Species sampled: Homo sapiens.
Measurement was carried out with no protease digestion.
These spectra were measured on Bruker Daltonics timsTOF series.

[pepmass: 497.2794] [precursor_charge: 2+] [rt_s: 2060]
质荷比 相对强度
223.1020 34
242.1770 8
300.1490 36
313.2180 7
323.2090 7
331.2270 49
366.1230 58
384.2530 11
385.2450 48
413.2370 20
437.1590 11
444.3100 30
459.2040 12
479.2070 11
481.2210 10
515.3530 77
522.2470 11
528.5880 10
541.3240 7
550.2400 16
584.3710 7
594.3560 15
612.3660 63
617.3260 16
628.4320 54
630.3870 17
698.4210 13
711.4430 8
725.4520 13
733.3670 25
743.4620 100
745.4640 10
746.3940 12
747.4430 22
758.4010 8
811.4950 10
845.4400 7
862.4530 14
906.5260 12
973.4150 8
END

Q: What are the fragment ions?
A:
y(3) +KAI: 331.23
y(4) +I: 444.31
y(5) +A: 515.35
y(6) +L: 628.43
y(7) +D: 743.46
y(8) +Y: 906.53
b(3) +SYD: 366.12
b(4) +L: 479.21
b(5) +A: 550.24
b(8) +IKA: 862.45
y(3)-H2O: 313.22
y(7)-H2O: 725.45
b(8)-NH3: 845.44
a(2): 223.10
a(5): 522.25
internal DLA: 300.15
internal AIKA: 384.25
internal DLAI: 413.24

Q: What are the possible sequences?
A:
#1 SYDLAIKAI | near certain

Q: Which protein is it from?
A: Peptidyl-prolyl cis-trans isomerase FKBP8 (FKBP8, Q14318), residues 243 to 251.

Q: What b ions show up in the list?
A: b3, b4, b5 and b8.

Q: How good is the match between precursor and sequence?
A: From the calculated m/z, 497.2844, an error of -10.1 ppm follows.